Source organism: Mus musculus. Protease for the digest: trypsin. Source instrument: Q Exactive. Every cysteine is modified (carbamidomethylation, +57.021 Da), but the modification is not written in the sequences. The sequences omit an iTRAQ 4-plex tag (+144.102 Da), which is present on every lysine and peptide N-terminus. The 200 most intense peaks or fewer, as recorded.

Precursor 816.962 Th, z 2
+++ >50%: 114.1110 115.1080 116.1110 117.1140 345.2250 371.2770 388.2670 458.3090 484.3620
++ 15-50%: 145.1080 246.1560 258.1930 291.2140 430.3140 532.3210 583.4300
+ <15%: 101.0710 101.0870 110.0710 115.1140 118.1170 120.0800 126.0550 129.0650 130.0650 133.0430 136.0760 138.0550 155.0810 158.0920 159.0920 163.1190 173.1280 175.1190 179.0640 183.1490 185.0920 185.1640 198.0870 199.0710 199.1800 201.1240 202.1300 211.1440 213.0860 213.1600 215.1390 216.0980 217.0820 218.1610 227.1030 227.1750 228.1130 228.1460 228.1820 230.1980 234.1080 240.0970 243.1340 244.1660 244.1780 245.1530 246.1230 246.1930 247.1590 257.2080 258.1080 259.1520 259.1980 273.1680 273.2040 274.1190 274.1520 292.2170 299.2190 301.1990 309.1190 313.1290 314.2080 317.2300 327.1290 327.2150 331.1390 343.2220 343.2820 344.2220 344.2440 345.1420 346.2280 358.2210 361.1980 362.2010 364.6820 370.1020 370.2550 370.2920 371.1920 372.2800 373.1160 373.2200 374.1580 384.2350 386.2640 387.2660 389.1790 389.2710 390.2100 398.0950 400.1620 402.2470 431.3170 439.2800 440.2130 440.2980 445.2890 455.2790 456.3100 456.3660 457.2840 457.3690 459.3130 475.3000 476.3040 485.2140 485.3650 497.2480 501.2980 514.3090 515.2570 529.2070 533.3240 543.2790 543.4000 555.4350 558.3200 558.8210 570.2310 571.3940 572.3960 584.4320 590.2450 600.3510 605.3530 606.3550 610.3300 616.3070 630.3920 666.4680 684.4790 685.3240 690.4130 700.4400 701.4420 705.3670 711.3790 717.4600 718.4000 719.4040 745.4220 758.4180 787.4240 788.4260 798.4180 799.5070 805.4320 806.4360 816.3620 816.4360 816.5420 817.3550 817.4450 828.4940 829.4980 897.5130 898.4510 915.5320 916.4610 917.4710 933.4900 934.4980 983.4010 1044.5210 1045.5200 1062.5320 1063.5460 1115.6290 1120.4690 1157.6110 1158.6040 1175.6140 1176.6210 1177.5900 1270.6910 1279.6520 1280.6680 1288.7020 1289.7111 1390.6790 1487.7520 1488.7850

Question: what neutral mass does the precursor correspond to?
1631.909 Da, the result of (m/z minus 1.00728) times 2.

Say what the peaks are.
imm Q	101.0710
tag reporter	114.1110
tag reporter	115.1080
tag reporter	115.1140
tag reporter	116.1110
tag reporter	117.1140
tag reporter M+1	118.1170
whole tag	145.1080
imm W	159.0920
internal-SP	185.0920
internal-VI-CO	185.1640
internal-QS-H2O	198.0870
internal-II-CO	199.1800
internal-VI	213.1600
internal-IE-CO	215.1390
internal-QS	216.0980
a1	218.1610
internal-II	227.1750
internal-EQ-H2O	240.0970
internal-IE	243.1340
internal-SW-CO	246.1230
b1	246.1560
b1 M+1	247.1590
internal-EQ	258.1080
y1-H2O	273.2040
internal-SW	274.1190
y1	291.2140
y1 M+1	292.2170
internal-SWG-H2O	313.1290
a2	317.2300
internal-EQS-H2O	327.1290
b2-H2O	327.2150
internal-SWG	331.1390
internal-EQS	345.1420
b2	345.2250
b2 M+1	346.2280
y2-H2O	370.2550
internal-IEQ	371.1920
y2	388.2670
y2 M+1	389.2710
a3	430.3140
a3 M+1	431.3170
b3-H2O	440.2980
y3-H2O	457.2840
b3	458.3090
b3 M+1	459.3130
y3	475.3000
y3 M+1	476.3040
y4-H2O	514.3090
y4	532.3210
y4 M+1	533.3240
a4	543.4000
b4	571.3940
b4 M+1	572.3960
b5	700.4400
b5 M+1	701.4420
y5	718.4000
y5 M+1	719.4040
y6-H2O	787.4240
y6	805.4320
y6 M+1	806.4360
b6	828.4940
b6 M+1	829.4980
b7-H2O	897.5130
b7	915.5320
y7-NH3	916.4610
y7-NH3 M+1	917.4710
y7	933.4900
y7 M+1	934.4980
y8-H2O	1044.5210
y8-H2O M+1	1045.5200
y8	1062.5320
y9-H2O	1157.6110
y9	1175.6140
y9 M+1	1176.6210
y10-H2O	1270.6910
y10	1288.7020
y10 M+1	1289.7111

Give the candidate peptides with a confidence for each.
TVIIEQSWGSPK, confident

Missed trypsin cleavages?
Missed cleavages: none.